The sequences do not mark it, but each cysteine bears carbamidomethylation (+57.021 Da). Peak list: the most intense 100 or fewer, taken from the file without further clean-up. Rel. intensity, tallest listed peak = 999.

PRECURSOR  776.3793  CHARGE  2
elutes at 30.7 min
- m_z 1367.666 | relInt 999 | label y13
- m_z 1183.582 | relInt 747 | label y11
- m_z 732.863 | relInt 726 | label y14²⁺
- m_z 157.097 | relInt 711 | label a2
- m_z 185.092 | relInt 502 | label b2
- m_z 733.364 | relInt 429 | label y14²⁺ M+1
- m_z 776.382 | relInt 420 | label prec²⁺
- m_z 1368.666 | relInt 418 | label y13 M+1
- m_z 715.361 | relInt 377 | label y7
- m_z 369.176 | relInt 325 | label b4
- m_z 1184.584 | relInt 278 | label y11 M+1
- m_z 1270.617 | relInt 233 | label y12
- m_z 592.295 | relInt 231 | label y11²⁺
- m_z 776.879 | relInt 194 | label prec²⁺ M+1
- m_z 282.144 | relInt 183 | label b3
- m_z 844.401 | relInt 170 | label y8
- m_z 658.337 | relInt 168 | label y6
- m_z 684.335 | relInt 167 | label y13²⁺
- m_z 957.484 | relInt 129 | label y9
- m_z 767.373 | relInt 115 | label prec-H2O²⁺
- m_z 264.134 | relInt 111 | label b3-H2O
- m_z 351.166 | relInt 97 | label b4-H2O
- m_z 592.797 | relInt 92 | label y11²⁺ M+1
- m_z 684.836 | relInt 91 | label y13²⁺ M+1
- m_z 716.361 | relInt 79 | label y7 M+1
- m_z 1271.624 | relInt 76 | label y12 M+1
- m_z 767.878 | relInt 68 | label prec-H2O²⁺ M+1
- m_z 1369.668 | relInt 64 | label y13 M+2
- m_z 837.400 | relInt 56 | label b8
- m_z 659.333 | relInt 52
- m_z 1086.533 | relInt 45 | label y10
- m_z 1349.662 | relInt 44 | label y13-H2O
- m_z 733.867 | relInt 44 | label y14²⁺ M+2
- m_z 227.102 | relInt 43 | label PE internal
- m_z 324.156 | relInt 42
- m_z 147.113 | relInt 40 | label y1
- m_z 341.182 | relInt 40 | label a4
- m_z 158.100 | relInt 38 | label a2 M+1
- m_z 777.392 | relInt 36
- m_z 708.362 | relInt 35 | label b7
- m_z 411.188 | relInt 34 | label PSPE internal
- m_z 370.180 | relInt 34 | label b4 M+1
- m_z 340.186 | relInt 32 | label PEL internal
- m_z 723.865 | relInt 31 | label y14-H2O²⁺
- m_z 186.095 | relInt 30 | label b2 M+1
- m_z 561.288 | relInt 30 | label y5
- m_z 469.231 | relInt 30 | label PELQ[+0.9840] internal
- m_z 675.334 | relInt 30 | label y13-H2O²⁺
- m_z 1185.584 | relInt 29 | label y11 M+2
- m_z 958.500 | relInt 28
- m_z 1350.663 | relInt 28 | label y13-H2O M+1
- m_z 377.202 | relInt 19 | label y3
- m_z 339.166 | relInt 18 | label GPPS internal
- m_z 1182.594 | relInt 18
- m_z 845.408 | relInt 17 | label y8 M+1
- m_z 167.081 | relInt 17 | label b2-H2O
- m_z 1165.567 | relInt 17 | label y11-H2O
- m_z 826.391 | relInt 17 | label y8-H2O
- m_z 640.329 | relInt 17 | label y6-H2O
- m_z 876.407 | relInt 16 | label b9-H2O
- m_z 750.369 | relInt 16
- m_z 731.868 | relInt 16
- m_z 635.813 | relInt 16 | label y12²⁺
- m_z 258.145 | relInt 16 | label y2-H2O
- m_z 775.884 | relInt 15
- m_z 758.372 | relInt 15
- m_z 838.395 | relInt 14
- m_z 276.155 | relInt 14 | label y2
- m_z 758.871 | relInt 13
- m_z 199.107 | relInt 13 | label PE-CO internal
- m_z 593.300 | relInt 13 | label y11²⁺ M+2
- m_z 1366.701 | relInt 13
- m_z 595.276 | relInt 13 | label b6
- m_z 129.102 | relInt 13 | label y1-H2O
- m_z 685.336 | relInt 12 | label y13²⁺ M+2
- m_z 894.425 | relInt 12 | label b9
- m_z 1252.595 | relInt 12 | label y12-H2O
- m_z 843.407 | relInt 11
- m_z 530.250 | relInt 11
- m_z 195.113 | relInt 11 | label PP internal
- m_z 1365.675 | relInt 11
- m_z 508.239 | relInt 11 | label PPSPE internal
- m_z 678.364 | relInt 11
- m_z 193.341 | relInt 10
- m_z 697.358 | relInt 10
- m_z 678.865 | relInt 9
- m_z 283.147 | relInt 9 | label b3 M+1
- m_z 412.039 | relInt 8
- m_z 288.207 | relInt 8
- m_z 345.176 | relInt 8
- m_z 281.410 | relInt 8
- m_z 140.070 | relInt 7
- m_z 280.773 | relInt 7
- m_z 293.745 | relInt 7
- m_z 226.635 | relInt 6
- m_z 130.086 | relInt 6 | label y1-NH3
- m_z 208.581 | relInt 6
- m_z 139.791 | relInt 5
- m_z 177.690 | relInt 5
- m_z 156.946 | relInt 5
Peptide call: SPPSPELQ[+0.9840]GPPSTEK, probability 99%
Calculated monoisotopic mass: 1550.7464 Da
Mass error: -1.5 ppm

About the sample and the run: In terms of species, the sample is from Homo sapiens. Digested with trypsin. Frag. method: HCD.